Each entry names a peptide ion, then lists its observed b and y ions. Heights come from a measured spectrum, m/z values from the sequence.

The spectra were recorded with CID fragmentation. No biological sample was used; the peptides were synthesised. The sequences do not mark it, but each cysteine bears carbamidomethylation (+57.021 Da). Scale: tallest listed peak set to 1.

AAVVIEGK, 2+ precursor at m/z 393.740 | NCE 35
143.081 : 0.247 = b2
147.113 : 0.004 = y1
204.134 : 0.069 = y2
242.150 : 0.306 = b3
273.168 : 0.001 = y5(2+)
322.703 : 0.621 = y6(2+)
333.177 : 0.099 = y3
341.218 : 0.237 = b4
358.221 : 0.019 = y7(2+)
446.261 : 0.512 = y4
454.302 : 0.078 = b5
545.329 : 0.849 = y5
583.345 : 0.068 = b6
640.366 : 0.009 = b7
644.398 : 1.000 = y6
715.435 : 0.026 = y7

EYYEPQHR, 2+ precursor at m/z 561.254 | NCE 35
175.119 : 0.026 = y1
269.148 : 0.038 = y4(2+)
293.113 : 0.245 = b2
312.178 : 0.059 = y2
333.670 : 0.018 = y5(2+)
415.201 : 0.229 = y6(2+)
440.236 : 0.021 = y3
456.177 : 0.045 = b3
474.198 : 0.001 = b7(2+)
496.733 : 0.123 = y7(2+)
537.289 : 1.000 = y4
585.219 : 0.058 = b4
666.332 : 0.216 = y5
682.272 : 0.003 = b5
810.330 : 0.007 = b6
829.395 : 0.278 = y6
947.389 : 0.045 = b7
992.458 : 0.003 = y7

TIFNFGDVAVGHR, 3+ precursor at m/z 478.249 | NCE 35
156.593 : 0.001 = y2(2+)
175.119 : 0.001 = y1
185.103 : 0.001 = y3(2+)
215.139 : 0.066 = b2
234.638 : 0.001 = y4(2+)
270.156 : 0.002 = y5(2+)
312.178 : 0.001 = y2
319.690 : 0.004 = y6(2+)
362.207 : 0.003 = b3
369.199 : 0.007 = y3
377.204 : 0.001 = y7(2+)
405.714 : 0.007 = y8(2+)
468.268 : 0.005 = y4
536.270 : 0.018 = y10(2+)
539.305 : 0.004 = y5
609.804 : 1.000 = y11(2+)
623.319 : 0.002 = b5
629.814 : 0.001 = b12(2+)
638.373 : 0.002 = y6
666.346 : 0.007 = y12(2+)
680.340 : 0.001 = b6
753.400 : 0.001 = y7
795.367 : 0.002 = b7
810.422 : 0.001 = y8
894.436 : 0.001 = b8
957.490 : 0.001 = y9
965.473 : 0.002 = b9

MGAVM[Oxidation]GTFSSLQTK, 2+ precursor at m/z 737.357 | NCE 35
248.160 : 0.052 = y2
260.106 : 0.179 = b3
359.175 : 0.138 = b4
376.219 : 0.066 = y3
456.245 : 0.002 = y8(2+)
484.756 : 0.003 = y9(2+)
489.303 : 0.080 = y4
506.210 : 0.148 = b5
558.274 : 0.062 = y10(2+)
563.232 : 0.026 = b6
576.335 : 0.193 = y5
607.808 : 0.252 = y11(2+)
643.326 : 0.054 = y12(2+)
663.367 : 0.372 = y6
664.279 : 0.133 = b7
671.837 : 0.058 = y13(2+)
810.436 : 0.400 = y7
811.348 : 0.152 = b8
898.380 : 0.034 = b9
911.483 : 0.175 = y8
968.505 : 1.000 = y9
985.412 : 0.024 = b10
1098.496 : 0.088 = b11
1115.540 : 0.910 = y10
1214.609 : 0.071 = y11
1226.554 : 0.102 = b12
1285.646 : 0.011 = y12
1327.602 : 0.042 = b13
1342.667 : 0.017 = y13

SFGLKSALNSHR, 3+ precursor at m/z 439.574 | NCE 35
156.593 : 0.017 = y2(2+)
175.119 : 0.036 = y1
200.109 : 0.015 = y3(2+)
235.108 : 0.158 = b2
257.130 : 0.051 = y4(2+)
267.158 : 0.004 = b5(2+)
292.129 : 0.035 = b3
312.178 : 0.072 = y2
313.672 : 0.035 = y5(2+)
346.192 : 0.005 = b7(2+)
349.191 : 0.008 = y6(2+)
392.707 : 0.022 = y7(2+)
399.210 : 0.107 = y3
402.734 : 0.010 = b8(2+)
405.213 : 0.036 = b4
456.754 : 0.113 = y8(2+)
459.756 : 0.012 = b9(2+)
513.253 : 0.240 = y4
513.296 : 0.240 = y9(2+)
533.308 : 0.195 = b5
541.807 : 1.000 = y10(2+)
571.801 : 0.036 = b11(2+)
615.341 : 0.067 = y11(2+)
620.340 : 0.009 = b6
626.337 : 0.014 = y5
691.377 : 0.085 = b7
697.374 : 0.008 = y6
784.406 : 0.028 = y7
804.461 : 0.037 = b8
912.501 : 0.001 = y8
918.504 : 0.008 = b9
1005.536 : 0.002 = b10

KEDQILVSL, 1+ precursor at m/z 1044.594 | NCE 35
373.172 : 0.028 = b3
431.286 : 0.002 = y4
501.230 : 0.020 = b4
544.370 : 0.001 = y5
614.314 : 0.137 = b5
672.429 : 0.027 = y6
727.398 : 0.212 = b6
787.456 : 0.001 = y7
826.467 : 1.000 = b7
913.499 : 0.270 = b8
916.499 : 0.004 = y8

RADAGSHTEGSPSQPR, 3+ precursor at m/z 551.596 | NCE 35
175.119 : 0.005 = y1
200.619 : 0.002 = y3(2+)
228.146 : 0.027 = b2
272.172 : 0.129 = y2
279.635 : 0.004 = b6(2+)
292.661 : 0.079 = y5(2+)
343.172 : 0.484 = b3
348.165 : 0.358 = b7(2+)
398.688 : 0.707 = b8(2+)
400.230 : 0.049 = y3
414.210 : 0.024 = b4
429.209 : 0.003 = y8(2+)
463.210 : 0.547 = b9(2+)
471.231 : 0.089 = b5
479.733 : 0.092 = y9(2+)
487.262 : 0.074 = y4
491.720 : 0.274 = b10(2+)
535.237 : 0.542 = b11(2+)
548.263 : 0.010 = y10(2+)
558.263 : 0.229 = b6
584.315 : 1.000 = y5
591.779 : 0.017 = y11(2+)
620.289 : 0.020 = y12(2+)
627.279 : 0.019 = b13(2+)
655.808 : 0.491 = y13(2+)
671.347 : 0.253 = y6
691.308 : 0.119 = b14(2+)
695.322 : 0.309 = b7
713.321 : 0.022 = y14(2+)
728.369 : 0.917 = y7
739.835 : 0.024 = b15(2+)
796.370 : 0.006 = b8
857.411 : 0.556 = y8
925.412 : 0.010 = b9
958.459 : 0.286 = y9
982.434 : 0.005 = b10
1069.466 : 0.024 = b11
1095.518 : 0.005 = y10
1496.672 : 0.002 = y15

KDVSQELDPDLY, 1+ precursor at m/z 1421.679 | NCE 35
410.192 : 0.001 = y3
430.230 : 0.005 = b4
507.245 : 0.012 = y4
558.288 : 0.013 = b5
622.272 : 0.005 = y5
687.331 : 0.039 = b6
735.356 : 0.003 = y6
800.415 : 0.096 = b7
864.399 : 0.002 = y7
915.442 : 1.000 = b8
992.457 : 0.005 = y8
1012.495 : 0.015 = b9
1079.489 : 0.005 = y9
1127.521 : 0.194 = b10
1178.558 : 0.009 = y10
1240.606 : 0.305 = b11
1293.584 : 0.004 = y11

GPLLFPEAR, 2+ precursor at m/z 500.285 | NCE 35
155.081 : 0.017 = b2
175.119 : 0.020 = y1
236.629 : 0.004 = y4(2+)
246.156 : 0.060 = y2
268.166 : 0.135 = b3
310.164 : 0.012 = y5(2+)
366.706 : 0.015 = y6(2+)
375.199 : 0.014 = y3
381.250 : 0.245 = b4
423.248 : 0.038 = y7(2+)
472.251 : 1.000 = y4
528.318 : 0.443 = b5
619.320 : 0.785 = y5
625.371 : 0.017 = b6
732.404 : 0.131 = y6
754.413 : 0.040 = b7
825.451 : 0.016 = b8
845.488 : 0.021 = y7

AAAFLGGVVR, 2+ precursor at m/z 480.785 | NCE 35
143.081 : 0.033 = b2
175.119 : 0.054 = y1
214.119 : 0.133 = b3
274.187 : 0.094 = y2
300.695 : 0.007 = y6(2+)
361.187 : 0.241 = b4
373.256 : 0.040 = y3
374.229 : 0.045 = y7(2+)
409.748 : 0.254 = y8(2+)
430.277 : 0.270 = y4
445.266 : 0.030 = y9(2+)
474.271 : 0.328 = b5
487.299 : 1.000 = y5
531.293 : 0.164 = b6
588.314 : 0.030 = b7
600.383 : 0.583 = y6
687.382 : 0.078 = b8
747.451 : 0.255 = y7
786.451 : 0.073 = b9
818.488 : 0.200 = y8
889.525 : 0.003 = y9

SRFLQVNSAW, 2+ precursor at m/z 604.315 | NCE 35
205.097 : 0.307 = y1
244.140 : 0.030 = b2
276.134 : 0.100 = y2
363.166 : 0.062 = y3
366.214 : 0.003 = b6(2+)
391.209 : 0.019 = b3
423.235 : 0.010 = b7(2+)
466.751 : 0.023 = b8(2+)
477.209 : 0.175 = y4
502.270 : 0.268 = b9(2+)
504.293 : 0.147 = b4
560.799 : 0.004 = y9(2+)
576.278 : 0.202 = y5
632.352 : 0.289 = b5
704.336 : 0.101 = y6
731.420 : 0.384 = b6
817.420 : 0.018 = y7
845.463 : 0.201 = b7
932.495 : 0.141 = b8
964.489 : 0.052 = y8
1003.532 : 1.000 = b9

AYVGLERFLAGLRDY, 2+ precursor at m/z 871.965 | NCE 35
297.108 : 0.005 = y2
334.176 : 0.005 = b3
391.198 : 0.010 = b4
395.216 : 0.001 = b7(2+)
404.222 : 0.001 = y7(2+)
453.209 : 0.025 = y3
504.282 : 0.006 = b5
525.293 : 0.001 = b9(2+)
555.806 : 0.151 = y9(2+)
566.293 : 0.016 = y4
589.322 : 0.006 = b11(2+)
620.328 : 0.009 = y10(2+)
623.315 : 0.077 = y5
633.324 : 0.012 = b6
645.864 : 0.002 = b12(2+)
694.352 : 0.088 = y6
705.380 : 0.025 = y12(2+)
723.914 : 0.138 = b13(2+)
754.915 : 0.027 = y13(2+)
781.428 : 1.000 = b14(2+)
789.425 : 0.057 = b7
807.436 : 0.066 = y7
836.446 : 0.013 = y14(2+)
936.494 : 0.033 = b8
954.504 : 0.115 = y8
1049.578 : 0.099 = b9
1110.605 : 0.012 = y9
1120.615 : 0.122 = b10
1177.636 : 0.056 = b11
1239.648 : 0.002 = y10
1290.720 : 0.075 = b12
1409.754 : 0.002 = y12
1446.822 : 0.001 = b13
1508.822 : 0.001 = y13